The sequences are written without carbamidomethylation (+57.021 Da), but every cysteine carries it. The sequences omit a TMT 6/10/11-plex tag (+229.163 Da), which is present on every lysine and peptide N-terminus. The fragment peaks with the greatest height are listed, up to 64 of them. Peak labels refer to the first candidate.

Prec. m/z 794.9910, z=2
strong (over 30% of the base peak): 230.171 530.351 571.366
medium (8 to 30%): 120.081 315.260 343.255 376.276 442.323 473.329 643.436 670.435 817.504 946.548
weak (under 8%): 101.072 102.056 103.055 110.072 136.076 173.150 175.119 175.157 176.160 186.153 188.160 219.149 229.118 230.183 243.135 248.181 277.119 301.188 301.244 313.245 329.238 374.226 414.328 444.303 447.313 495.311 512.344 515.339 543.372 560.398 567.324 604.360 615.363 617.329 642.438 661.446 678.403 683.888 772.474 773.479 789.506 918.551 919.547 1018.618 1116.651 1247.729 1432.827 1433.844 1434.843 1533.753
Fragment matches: 376.276 y1; 473.329 y2; 530.351 y3; 643.436 y4; 772.474 y5; 919.547 y6; 1018.618 y7; 343.255 b1; 442.323 b2; 571.366 b3; 670.435 b4; 817.504 b5; 946.548 b6; 1116.651 b8; 512.344 y3-H2O; 315.260 a1; 414.328 a2; 543.372 a3; 642.438 a4; 789.506 a5; 918.551 a6; 229.118 internal-VE; 243.135 internal-EI; 277.119 internal-FE; 102.056 E immonium; 120.081 F immonium; 230.171 tag ion
Peptide call: IVEVFEIGPK
How sure: confident
Other contenders: none
Calculated monoisotopic mass: 1587.9642 Da
Organism: Mus musculus
Neutral mass: 1587.967 Da
Order taken from the database: none

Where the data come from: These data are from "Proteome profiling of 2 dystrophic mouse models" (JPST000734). In terms of species, the sample is from Mus musculus. Recorded for this sample: strain: C57BL/6 background; material: tibialis anterior muscle; health: mixed: healthy and Duchenne muscular dystrophy models; time: 80 weeks of age; multiplexed genotypes: wild type, mdx, mdx52 (3 mice each); fraction: IEF fraction 57. Cleavage enzyme: trypsin. Fragmentation was carried out by HCD, with Q Exactive as the instrument.